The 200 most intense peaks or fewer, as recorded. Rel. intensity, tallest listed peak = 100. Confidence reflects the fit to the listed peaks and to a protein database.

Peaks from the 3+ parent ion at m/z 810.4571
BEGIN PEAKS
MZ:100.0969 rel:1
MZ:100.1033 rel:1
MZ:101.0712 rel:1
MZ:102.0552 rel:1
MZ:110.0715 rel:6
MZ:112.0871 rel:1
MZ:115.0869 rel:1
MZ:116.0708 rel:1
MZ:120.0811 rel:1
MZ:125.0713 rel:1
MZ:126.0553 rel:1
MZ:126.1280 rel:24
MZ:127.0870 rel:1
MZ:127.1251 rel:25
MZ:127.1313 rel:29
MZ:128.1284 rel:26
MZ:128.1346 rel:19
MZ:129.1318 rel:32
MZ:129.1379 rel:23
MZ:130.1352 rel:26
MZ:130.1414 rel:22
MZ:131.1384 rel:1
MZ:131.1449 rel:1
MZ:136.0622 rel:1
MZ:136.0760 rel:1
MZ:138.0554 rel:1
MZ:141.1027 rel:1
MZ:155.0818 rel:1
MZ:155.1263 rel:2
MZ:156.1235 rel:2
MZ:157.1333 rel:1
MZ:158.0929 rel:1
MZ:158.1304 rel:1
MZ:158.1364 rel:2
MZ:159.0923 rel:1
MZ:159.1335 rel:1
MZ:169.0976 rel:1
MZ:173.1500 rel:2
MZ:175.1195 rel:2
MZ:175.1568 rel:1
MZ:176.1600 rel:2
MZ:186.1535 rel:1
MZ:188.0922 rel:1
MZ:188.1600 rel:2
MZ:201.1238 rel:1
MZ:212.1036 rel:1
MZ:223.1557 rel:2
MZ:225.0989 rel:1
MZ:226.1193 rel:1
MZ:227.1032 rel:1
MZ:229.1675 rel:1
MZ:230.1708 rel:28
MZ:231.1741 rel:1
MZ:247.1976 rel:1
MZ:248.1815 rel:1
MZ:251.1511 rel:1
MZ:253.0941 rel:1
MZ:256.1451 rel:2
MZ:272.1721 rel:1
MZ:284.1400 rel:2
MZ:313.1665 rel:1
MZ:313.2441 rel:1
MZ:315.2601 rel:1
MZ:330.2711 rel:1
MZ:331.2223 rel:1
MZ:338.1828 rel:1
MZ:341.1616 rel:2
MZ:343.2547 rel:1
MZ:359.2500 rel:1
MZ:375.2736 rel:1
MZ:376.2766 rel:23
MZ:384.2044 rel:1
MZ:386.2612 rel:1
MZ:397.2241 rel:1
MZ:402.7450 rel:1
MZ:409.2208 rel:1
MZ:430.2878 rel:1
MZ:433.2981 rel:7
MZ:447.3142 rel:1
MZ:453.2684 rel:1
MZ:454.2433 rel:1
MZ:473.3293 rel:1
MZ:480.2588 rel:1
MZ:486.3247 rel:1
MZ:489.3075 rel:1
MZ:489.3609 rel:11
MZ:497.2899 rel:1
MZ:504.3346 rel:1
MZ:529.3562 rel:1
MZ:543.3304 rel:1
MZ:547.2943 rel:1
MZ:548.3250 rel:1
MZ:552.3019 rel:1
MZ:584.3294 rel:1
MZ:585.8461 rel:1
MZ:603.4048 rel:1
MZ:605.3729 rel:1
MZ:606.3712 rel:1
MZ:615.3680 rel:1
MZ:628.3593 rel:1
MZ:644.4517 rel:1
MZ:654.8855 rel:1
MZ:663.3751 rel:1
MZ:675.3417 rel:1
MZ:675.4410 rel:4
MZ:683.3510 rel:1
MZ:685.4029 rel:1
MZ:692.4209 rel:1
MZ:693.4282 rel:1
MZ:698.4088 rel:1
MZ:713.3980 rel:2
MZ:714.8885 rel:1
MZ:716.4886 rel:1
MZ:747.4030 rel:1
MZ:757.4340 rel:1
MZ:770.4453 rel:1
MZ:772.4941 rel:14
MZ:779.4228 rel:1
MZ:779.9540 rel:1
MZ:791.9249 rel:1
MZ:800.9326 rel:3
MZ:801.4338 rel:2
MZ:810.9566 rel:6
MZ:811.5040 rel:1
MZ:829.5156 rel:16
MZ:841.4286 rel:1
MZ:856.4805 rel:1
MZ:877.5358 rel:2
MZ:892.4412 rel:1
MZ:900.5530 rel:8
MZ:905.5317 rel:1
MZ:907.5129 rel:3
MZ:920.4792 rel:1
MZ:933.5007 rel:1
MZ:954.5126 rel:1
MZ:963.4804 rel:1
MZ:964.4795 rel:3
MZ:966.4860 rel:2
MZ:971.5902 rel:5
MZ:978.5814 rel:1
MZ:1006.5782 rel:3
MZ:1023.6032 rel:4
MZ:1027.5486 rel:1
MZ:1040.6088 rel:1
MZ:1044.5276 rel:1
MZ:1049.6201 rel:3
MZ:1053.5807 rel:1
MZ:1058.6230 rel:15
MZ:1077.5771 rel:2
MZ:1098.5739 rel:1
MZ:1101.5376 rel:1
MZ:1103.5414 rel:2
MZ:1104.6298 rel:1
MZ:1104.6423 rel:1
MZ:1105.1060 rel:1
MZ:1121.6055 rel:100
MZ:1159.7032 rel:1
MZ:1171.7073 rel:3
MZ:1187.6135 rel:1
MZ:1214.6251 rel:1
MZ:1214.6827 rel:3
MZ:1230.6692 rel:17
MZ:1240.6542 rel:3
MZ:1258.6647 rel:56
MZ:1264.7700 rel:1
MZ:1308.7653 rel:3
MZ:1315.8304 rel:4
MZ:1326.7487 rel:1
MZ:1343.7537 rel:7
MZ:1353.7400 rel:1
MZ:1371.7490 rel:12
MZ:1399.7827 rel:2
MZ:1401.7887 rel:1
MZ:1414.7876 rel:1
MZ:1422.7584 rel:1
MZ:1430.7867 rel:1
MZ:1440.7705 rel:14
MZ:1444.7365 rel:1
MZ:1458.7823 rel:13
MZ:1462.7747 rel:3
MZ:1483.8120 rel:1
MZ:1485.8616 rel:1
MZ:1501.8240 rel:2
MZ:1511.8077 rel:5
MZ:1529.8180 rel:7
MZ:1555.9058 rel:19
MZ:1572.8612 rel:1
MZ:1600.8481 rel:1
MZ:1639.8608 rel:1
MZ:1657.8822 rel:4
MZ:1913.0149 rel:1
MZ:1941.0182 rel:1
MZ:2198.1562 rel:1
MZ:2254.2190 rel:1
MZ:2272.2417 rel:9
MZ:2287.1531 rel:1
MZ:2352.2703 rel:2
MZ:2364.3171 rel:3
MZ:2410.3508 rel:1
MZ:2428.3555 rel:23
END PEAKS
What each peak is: y1 at 376.2766 | y2 at 489.3609 | y3 at 675.4410 | y4 at 772.4941 | y5 at 829.5156 | y6 at 900.5530 | y7 at 971.5902 | y8 at 1058.6230 | y9 at 1171.7073 | y10 at 1308.7653 | y10^2 at 654.8855 | b2 at 644.4517 | b3^2 at 402.7450 | b4 at 905.5317 | b4^2 at 453.2684 | b5 at 1006.5782 | b6 at 1121.6055 | b7 at 1258.6647 | b8 at 1371.7490 | b9 at 1458.7823 | b10 at 1529.8180 | b11 at 1600.8481 | b11^2 at 800.9326 | b12 at 1657.8822 | b14 at 1941.0182 | b15^2 at 1027.5486 | y1-17 at 359.2500 | y8-18 at 1040.6088 | b6-18^2 at 552.3019 | b7-18 at 1240.6542 | b8-18 at 1353.7400 | b9-18 at 1440.7705 | b10-18 at 1511.8077 | b11-18^2 at 791.9249 | b12-18 at 1639.8608 | a4 at 877.5358 | a5 at 978.5814 | a7 at 1230.6692 | a8 at 1343.7537 | a9 at 1430.7867 | a10 at 1501.8240 | a11 at 1572.8612 | a14 at 1913.0149 | GP-28 internal at 127.0870 | GP internal at 155.0818 | IS internal at 201.1238 | HI-28 internal at 223.1557 | DH-28 internal at 225.0989 | AGP internal at 226.1193 | HI internal at 251.1511 | DH internal at 253.0941 | PW-28 internal at 256.1451 | PW internal at 284.1400 | HIS internal at 338.1828 | GPW internal at 341.1616 | PWL internal at 397.2241 | HISA internal at 409.2208 | GPWL internal at 454.2433 | H immonium at 110.0715 | W immonium at 159.0923 | intact tag at 230.1708 | tag reporter at 126.1280 | tag reporter at 127.1251 | tag reporter at 127.1313 | tag reporter at 128.1284 | tag reporter at 128.1346 | tag reporter at 129.1318 | tag reporter at 129.1379 | tag reporter at 130.1352 | tag reporter at 130.1414 | tag reporter at 131.1384 | tag reporter at 131.1449 | intact tag+i at 231.1741 | b11^2+i at 801.4338
Best hit: (tmt)-GK(tmt)C(cam)TTDHISAAGPWLK(tmt) (0.99)
Intensity explained: 79%
From protein: Aconitate hydratase, mitochondrial (ACO2, Q99798)
Taxon: Homo sapiens
Neutral mass: 2428.349 Da

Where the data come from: Source species: Homo sapiens. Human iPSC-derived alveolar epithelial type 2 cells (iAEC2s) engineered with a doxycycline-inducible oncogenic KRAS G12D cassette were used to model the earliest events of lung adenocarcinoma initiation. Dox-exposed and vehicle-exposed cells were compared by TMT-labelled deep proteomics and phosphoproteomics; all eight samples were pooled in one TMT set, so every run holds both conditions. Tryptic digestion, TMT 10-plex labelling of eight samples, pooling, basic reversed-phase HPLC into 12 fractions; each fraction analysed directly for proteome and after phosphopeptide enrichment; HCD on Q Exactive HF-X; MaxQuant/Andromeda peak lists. Conditions of this sample: strain: iPSC line with NKX2-1 GFP and SFTPC tdTomato reporters; material: iPSC-derived alveolar epithelial type 2 cells; genotype: doxycycline-inducible KRAS G12D in AAVS1; extract: whole proteome; tmt mix: doxycycline vs vehicle. The digestion used trypsin. Instrument of acquisition: Q Exactive HF-X. Where isotope peaks gave a fragment's charge, it was converted to its singly charged m/z.